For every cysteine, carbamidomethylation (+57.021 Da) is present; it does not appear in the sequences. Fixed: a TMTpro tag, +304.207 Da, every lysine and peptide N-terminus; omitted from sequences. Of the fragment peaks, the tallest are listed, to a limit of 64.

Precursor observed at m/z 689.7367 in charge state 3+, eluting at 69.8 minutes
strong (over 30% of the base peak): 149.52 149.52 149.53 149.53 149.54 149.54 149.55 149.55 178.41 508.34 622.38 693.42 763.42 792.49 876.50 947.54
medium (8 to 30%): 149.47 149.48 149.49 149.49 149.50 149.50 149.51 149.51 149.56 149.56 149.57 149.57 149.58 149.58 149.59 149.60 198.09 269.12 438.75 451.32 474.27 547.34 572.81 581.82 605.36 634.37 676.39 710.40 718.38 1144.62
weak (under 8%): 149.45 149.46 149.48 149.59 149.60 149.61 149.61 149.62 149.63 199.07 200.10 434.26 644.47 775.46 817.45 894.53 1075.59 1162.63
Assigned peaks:
- 451.32: y1 +K
- 508.34: y2 +G
- 622.38: y3 +N
- 693.42: y4 +A
- 792.49: y5 +V
- 434.26: b1 +E
- 547.34: b2 +L
- 634.37: b3 +S
- 763.42: b4 +E
- 876.50: b5 +I
- 947.54: b6 +A
- 1075.59: b7 +Q
- 1162.63: b8 +S
- 605.36: y3-NH3
- 676.39: y4-NH3
- 775.46: y5-NH3
- 1144.62: b8-H2O
Rank 1: ELSEIAQSIVANGK
Certainty: secure
Mass error: +0.7 ppm
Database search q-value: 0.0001
From protein: Fructose-bisphosphate aldolase B (ALDOB, P05062)
Position in protein: 15-28
Organism: Homo sapiens

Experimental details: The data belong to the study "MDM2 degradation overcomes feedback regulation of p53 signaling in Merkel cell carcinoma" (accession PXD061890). The analysed material came from Homo sapiens. Digestion: trypsin. Note that the data were acquired on Orbitrap Fusion Lumos with HCD fragmentation.